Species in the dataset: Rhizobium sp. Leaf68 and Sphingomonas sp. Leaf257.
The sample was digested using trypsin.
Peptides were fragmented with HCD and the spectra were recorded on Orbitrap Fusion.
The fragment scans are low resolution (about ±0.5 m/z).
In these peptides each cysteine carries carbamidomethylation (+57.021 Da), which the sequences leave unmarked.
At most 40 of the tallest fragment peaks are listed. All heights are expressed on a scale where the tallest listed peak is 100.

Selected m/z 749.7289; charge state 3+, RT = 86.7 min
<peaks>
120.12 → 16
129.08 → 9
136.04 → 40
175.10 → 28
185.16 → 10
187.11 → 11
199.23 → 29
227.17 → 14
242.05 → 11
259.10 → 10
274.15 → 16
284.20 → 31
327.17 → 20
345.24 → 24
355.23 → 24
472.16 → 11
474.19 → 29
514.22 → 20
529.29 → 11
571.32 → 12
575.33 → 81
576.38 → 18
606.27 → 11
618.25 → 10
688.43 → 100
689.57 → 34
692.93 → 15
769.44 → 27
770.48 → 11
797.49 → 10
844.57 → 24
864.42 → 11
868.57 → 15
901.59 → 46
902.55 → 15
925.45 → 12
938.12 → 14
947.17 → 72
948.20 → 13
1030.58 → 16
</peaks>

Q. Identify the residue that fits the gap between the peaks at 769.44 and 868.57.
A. The residue matching the gap of 99.13 is valine (V), residue mass 99.07.

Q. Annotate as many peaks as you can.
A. {"Imm-Y": 136.04, "y1": 175.10, "a2": 199.23, "b2": 227.17, "y2": 274.15, "b3": 284.20, "y3-H2O or a4": 327.17, "y3": 345.24, "b4": 355.23, "y4": 474.19, "y11-H2O 2+": 571.32, "y5": 575.33, "y5 isotope": 576.38, "b7": 606.27, "y6": 688.43, "y6 isotope": 689.57, "b8": 769.44, "y8": 844.57, "b9": 868.57, "y9": 901.59, "y9 isotope": 902.55, "b10": 925.45, "y18-H2O 2+": 938.12, "y18 2+": 947.17, "y10": 1030.58}

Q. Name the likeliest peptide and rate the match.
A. LIGAPPGYVGYEEGGVLTEAVR
Posterior probability: 0.99

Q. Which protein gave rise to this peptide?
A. Chaperone protein ClpB (clpB, A0A147J981, Sphingomonas sanguinis), residues 647 to 668 (shared; other genes: 1).

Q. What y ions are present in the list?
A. y1, y2, y3, y4, y5, y6, y8, y9, y10 and y18.

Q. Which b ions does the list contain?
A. b2, b3, b4, b7, b8, b9 and b10.